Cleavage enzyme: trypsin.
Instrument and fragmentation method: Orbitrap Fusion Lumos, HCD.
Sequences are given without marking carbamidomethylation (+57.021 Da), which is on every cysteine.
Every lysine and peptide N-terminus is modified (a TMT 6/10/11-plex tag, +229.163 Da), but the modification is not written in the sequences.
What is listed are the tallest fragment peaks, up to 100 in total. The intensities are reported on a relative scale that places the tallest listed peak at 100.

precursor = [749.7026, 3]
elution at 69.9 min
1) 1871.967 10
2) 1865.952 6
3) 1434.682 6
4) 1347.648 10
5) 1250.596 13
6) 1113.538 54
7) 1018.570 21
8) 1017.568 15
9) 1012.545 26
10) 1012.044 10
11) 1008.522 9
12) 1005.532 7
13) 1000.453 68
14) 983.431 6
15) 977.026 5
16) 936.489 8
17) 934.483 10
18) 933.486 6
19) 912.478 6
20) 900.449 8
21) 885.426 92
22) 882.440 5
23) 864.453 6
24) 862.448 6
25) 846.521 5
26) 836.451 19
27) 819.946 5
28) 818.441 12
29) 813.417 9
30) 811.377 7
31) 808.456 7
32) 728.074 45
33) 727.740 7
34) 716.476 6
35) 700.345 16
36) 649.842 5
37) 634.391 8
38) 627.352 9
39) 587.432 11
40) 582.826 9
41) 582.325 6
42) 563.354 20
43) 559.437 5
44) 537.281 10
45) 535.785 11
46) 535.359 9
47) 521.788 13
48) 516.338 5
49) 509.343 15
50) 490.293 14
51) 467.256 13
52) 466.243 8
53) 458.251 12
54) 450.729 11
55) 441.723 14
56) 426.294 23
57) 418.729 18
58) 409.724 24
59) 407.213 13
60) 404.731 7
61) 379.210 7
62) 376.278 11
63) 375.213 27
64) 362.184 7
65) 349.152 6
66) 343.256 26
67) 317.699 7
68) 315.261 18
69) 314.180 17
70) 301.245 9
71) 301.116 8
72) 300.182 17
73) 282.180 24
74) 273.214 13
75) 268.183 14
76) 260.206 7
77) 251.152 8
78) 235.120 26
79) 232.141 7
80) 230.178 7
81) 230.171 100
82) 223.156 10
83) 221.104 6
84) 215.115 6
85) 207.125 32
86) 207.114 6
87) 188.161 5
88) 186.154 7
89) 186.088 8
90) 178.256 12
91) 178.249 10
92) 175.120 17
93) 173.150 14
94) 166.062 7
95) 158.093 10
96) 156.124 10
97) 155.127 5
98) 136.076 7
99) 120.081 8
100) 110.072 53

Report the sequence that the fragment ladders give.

The precursor appears at m/z 749.7026 with charge 3+; its neutral mass is 2246.086 Da.

y ions: C-terminus first, starting mass water plus a proton (19.018):
y1 175.120: +156.102 = R
y2 232.141: +57.021 = G
y3 379.210: +147.069 = F
y4 466.243: +87.033 = S
y5 537.281: +71.038 = A
y6 700.345: +163.064 = Y
y8 885.426: +185.081 = maybe A + N, or G + Q; order not shown
y9 1000.453: +115.027 = D
y10 1113.538: +113.085 = L/I
y11 1250.596: +137.058 = H
y12 1347.648: +97.052 = P
y13 1434.682: +87.034 = S
Spacing between the final y ion and MH+: 812.41 = a stretch of undetermined residues

The b-ion series, read from the N-terminus, with a start of 1.007 (one proton):
b1 343.256: +342.249 = L/I with the terminal +229.16
b2 490.293: +147.037 = M(+15.99)
b3 627.352: +137.059 = H
b ion 813.417: +186.065 = maybe W, or A + D, or E + G; order not shown
b ion 900.449: +87.032 = S

Partial sequence: LM(+15.99)H[gap 186.065]SPHLD[gap 185.081]YASFGR. Leu and Ile weigh the same, so both are written L.

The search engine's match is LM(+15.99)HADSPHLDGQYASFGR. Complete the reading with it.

186.065: AD, 186.064 by calculation
185.081: GQ, 185.080 by calculation
Whole peptide: calculated 2246.074 Da, measured 2246.086.

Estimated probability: 0.99
Peak labels: [(110.072, "H immonium"), (120.081, "F immonium"), (136.076, "Y immonium"), (158.093, "y1-NH3+"), (175.120, "y1+"), (215.115, "y2-NH3+"), (230.171, "cleaved tag"), (232.141, "y2+"), (301.116, "internal-DGQ"), (314.180, "b3++"), (315.261, "a1+"), (343.256, "b1+"), (349.152, "internal-GQY"), (362.184, "y3-NH3+"), (379.210, "y3+"), (407.213, "b5++"), (426.294, "b2-CH4SO+"), (441.723, "b6-H2O++"), (450.729, "b6++"), (466.243, "y4+"), (490.293, "b2+"), (537.281, "y5+"), (563.354, "b3-CH4SO+"), (627.352, "b3+"), (634.391, "b4-CH4SO+"), (700.345, "y6+"), (811.377, "y7-NH3+"), (813.417, "b5+"), (836.451, "b6-CH4SO+"), (882.440, "b6-H2O+"), (885.426, "y8+"), (900.449, "b6+"), (983.431, "y9-NH3+"), (1000.453, "y9+"), (1113.538, "y10+"), (1250.596, "y11+"), (1347.648, "y12+"), (1434.682, "y13+")]